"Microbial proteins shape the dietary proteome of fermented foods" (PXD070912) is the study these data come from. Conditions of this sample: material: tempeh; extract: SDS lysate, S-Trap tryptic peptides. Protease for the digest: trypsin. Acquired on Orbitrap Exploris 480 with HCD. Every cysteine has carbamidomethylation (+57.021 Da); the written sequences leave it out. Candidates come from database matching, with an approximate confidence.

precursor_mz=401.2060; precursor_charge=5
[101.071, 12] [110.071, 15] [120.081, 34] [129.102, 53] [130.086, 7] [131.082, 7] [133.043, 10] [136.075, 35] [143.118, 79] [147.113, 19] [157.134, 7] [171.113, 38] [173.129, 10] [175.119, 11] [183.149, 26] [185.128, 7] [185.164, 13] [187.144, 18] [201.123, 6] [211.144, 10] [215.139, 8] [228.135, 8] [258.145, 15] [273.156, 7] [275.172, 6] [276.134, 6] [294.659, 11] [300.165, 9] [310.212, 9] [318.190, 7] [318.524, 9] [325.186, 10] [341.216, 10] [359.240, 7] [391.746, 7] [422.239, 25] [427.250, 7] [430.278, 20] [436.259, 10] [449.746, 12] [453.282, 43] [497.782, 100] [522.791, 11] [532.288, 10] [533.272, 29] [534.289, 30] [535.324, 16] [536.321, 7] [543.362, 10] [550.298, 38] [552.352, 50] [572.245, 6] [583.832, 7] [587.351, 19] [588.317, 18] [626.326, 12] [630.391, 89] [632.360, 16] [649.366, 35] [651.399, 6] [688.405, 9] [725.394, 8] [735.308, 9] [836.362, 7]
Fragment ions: y1 +K 147.113; y6 626.326; y7 +V 725.394; y8 2+ +K 427.250; y9 3+ +V 318.190; y10 2+ +D 534.289; y11 2+ +V 583.832; b7 836.362; y1-H2O 129.102; y1-NH3 130.086; Imm-H 110.071; Imm-Y 136.075; y9 3+ M+1 318.524
Sequence: TYHVGDYVDVKVN(+0.98)GAVHK [likely]
Neutral mass: 2000.994 Da